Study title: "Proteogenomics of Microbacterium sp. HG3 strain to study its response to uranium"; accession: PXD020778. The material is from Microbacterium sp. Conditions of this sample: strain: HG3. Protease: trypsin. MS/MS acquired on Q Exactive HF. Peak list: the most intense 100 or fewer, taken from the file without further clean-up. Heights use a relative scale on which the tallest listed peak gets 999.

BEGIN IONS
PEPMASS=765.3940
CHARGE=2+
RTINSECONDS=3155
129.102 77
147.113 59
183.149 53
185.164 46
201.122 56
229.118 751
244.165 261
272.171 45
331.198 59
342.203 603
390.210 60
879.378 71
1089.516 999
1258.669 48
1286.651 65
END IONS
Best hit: VELVPITSEGDTNR
Match confidence: 90%
Other contenders: -
PTMs: none
Chemical formula: C64H108N18O25
Precursor error: +0.1 ppm
Explained intensity: 78%
Residues the ladder does not order: V1-E2, P5-I6, T7-D11, T12-R14
Fragment assignments: 201.122 (a2), 229.118 (b2), 342.203 (b3), 390.210 (y3), 879.378 (y8), 1089.516 (y10)